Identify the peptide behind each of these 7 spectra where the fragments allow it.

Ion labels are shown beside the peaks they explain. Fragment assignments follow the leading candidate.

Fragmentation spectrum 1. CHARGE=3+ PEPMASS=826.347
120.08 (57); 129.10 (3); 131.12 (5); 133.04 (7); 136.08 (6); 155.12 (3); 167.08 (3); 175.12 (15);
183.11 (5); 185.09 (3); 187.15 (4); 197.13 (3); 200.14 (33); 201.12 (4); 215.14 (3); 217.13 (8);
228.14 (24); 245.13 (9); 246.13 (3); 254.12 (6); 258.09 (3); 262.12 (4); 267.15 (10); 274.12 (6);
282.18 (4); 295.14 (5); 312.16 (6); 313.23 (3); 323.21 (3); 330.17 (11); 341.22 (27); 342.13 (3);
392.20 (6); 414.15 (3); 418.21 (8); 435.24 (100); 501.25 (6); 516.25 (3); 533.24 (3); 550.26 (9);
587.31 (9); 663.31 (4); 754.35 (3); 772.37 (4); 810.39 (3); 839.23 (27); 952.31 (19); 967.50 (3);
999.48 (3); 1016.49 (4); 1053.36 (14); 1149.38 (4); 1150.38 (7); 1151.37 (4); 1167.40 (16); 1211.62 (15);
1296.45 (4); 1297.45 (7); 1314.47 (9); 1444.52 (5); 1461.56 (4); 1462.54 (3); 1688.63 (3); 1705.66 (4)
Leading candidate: unassigned

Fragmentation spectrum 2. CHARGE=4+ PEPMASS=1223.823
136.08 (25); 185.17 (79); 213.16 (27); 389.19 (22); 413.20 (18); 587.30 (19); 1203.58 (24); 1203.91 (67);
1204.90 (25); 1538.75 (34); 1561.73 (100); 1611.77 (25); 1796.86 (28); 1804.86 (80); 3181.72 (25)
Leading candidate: none found

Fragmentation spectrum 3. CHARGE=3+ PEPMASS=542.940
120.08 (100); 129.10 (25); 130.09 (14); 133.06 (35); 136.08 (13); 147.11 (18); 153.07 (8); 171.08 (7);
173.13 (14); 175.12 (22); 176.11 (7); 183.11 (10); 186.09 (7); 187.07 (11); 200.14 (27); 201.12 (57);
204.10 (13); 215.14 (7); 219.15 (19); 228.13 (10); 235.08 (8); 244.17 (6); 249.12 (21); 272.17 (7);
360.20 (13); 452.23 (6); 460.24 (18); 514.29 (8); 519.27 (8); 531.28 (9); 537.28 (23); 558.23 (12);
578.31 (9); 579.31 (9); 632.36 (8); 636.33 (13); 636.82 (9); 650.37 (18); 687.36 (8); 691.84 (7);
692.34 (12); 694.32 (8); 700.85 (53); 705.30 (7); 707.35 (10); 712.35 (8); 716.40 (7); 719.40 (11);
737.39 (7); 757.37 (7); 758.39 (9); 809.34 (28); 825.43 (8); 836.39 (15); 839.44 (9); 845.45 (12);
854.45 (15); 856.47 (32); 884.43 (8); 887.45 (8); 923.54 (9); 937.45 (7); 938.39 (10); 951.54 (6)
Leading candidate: unknown

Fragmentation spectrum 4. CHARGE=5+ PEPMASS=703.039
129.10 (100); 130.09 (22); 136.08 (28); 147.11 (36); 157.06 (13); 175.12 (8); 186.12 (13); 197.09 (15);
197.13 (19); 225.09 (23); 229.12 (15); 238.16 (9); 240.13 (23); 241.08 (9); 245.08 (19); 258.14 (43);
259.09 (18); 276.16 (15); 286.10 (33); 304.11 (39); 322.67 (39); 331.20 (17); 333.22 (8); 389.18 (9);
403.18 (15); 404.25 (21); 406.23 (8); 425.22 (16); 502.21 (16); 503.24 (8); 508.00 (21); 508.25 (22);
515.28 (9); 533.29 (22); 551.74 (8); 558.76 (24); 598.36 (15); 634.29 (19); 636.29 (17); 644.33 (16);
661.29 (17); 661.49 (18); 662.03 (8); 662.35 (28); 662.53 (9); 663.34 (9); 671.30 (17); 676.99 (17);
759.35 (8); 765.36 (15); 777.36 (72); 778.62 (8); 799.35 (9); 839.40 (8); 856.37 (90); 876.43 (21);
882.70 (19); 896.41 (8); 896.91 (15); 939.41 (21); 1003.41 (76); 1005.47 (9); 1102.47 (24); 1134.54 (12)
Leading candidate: unidentified

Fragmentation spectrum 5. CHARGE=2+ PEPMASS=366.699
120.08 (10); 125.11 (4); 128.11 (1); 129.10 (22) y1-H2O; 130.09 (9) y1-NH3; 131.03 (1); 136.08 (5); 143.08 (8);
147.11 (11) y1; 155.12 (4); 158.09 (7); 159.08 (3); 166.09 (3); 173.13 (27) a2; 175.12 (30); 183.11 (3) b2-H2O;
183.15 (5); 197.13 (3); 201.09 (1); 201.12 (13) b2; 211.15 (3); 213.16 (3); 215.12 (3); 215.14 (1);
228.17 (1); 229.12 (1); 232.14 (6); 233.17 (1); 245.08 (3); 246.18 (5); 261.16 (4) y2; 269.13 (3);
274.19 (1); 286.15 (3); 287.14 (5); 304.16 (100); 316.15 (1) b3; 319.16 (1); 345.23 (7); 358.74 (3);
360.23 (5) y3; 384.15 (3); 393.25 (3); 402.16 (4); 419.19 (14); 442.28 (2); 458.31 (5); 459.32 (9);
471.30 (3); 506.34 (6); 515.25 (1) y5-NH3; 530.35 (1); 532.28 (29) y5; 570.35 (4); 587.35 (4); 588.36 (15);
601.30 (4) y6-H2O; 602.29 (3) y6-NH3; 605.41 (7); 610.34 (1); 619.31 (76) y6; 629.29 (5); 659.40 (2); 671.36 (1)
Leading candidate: LSDGVNK [likely, 80%] or other [unlikely, 20%]

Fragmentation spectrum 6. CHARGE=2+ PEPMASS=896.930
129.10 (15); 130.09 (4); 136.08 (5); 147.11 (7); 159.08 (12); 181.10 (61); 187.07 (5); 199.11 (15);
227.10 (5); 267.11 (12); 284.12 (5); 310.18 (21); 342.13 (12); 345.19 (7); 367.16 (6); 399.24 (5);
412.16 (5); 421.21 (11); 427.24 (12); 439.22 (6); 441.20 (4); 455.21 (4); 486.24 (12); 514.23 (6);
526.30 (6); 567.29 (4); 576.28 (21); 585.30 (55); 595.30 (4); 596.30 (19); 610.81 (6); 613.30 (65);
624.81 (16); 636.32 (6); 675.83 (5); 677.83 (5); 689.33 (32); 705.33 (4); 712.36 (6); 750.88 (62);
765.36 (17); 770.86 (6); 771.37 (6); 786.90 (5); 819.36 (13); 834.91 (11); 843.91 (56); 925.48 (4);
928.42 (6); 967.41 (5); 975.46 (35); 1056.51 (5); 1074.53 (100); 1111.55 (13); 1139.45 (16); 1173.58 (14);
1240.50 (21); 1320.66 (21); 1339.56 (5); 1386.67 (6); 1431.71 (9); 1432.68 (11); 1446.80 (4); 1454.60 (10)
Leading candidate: unassigned

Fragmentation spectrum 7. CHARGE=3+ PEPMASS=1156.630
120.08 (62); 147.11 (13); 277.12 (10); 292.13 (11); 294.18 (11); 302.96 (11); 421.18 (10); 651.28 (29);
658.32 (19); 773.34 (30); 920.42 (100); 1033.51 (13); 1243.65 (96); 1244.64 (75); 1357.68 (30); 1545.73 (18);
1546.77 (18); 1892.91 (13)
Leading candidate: no reliable match

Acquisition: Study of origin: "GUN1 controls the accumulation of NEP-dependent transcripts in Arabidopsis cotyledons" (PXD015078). Taxonomy: Arabidopsis thaliana. Protease used: trypsin. Instrument | Q Exactive.